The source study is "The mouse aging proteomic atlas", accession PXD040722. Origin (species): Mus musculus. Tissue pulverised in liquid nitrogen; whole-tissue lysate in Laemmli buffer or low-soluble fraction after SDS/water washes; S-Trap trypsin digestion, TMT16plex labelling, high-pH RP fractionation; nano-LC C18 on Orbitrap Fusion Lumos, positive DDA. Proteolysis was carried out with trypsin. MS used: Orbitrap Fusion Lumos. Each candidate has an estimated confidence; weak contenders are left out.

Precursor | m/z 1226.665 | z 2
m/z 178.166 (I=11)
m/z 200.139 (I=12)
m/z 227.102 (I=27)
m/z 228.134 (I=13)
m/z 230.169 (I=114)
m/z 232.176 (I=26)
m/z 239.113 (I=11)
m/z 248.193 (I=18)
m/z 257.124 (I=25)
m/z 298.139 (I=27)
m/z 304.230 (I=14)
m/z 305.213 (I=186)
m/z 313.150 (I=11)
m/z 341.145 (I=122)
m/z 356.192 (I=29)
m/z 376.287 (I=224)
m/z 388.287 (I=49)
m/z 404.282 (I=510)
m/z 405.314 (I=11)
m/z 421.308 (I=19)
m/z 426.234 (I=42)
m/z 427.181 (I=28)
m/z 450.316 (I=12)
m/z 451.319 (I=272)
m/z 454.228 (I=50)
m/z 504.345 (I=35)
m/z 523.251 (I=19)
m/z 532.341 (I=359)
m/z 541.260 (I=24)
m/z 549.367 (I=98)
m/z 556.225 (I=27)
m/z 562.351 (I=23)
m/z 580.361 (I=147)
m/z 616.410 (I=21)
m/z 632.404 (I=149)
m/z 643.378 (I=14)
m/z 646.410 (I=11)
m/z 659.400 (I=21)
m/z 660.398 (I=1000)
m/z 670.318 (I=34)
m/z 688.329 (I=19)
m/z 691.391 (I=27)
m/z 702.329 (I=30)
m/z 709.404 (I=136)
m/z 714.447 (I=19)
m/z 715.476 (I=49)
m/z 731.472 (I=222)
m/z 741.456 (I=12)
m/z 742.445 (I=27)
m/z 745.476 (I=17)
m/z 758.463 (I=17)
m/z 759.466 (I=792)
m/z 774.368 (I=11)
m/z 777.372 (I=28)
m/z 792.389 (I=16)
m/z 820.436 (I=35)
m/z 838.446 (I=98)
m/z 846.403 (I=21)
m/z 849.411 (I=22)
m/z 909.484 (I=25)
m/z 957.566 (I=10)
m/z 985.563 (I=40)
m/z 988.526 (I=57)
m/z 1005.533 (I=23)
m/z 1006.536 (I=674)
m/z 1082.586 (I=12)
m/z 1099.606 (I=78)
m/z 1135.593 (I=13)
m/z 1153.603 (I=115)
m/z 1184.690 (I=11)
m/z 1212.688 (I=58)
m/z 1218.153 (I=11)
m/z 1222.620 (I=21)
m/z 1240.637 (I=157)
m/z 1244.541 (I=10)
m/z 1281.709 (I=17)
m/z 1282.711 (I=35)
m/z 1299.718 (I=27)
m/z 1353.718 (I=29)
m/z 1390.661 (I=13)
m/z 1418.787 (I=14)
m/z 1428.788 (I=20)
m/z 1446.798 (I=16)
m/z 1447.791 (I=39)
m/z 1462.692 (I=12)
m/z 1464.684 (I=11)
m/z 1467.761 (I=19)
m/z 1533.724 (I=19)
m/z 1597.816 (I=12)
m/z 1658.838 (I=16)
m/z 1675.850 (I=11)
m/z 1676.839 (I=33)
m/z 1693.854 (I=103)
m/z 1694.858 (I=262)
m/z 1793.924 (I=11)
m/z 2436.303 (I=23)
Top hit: (tmtpro)-VQQVPENISFPAEEEK(tmtpro), probability 99%
Mods: a TMTpro tag on the N-terminus and a TMTpro tag on K16; Chemical formula: C97[13C]14H176N22[15N]4O35; Bonds covered: 14 of 15; Protein match: Isoleucine--tRNA ligase, cytoplasmic (Iars1, Q8BU30); Position in protein: 2-17; Protein's organism: Mus musculus
Explained peaks: 200.139 (int. QV-CO), 227.102 (int. PE), 228.134 (int. QV), 257.124 (int. QQ), 298.139 (int. PAE), 305.213 (cleaved tag), 341.145 (int. PEN), 356.192 (int. QQV), 376.287 (a1+), 404.282 (b1+), 427.181 (int. PAEE), 451.319 (y1+), 454.228 (int. QVPE), 504.345 (a2+), 532.341 (b2+), 541.260 (int. PENIS), 556.225 (int. PAEEE), 562.351 (y2-H2O+), 580.361 (y2+), 632.404 (a3+), 643.378 (b3-NH3+), 660.398 (b3+), 688.329 (int. PENISF), 691.391 (y3-H2O+), 709.404 (y3+), 731.472 (a4+), 741.456 (b4-H2O+), 742.445 (b4-NH3+), 759.466 (b4+), 820.436 (y4-H2O+), 838.446 (y4+), 909.484 (y5+), 957.566 (a6+), 985.563 (b6+), 988.526 (y6-H2O+), 1006.536 (y6+), 1082.586 (b7-NH3+), 1099.606 (b7+), 1135.593 (y7-H2O+), 1153.603 (y7+), 1184.690 (a8+), 1212.688 (b8+), 1218.153 (parent-NH3++), 1222.620 (y8-H2O+), 1240.637 (y8+), 1281.709 (b9-H2O+), 1299.718 (b9+), 1353.718 (y9+), 1418.787 (a10+), 1428.788 (b10-H2O+), 1446.798 (b10+), 1467.761 (y10+), 1675.850 (y12-H2O+), 1676.839 (y12-NH3+), 1693.854 (y12+)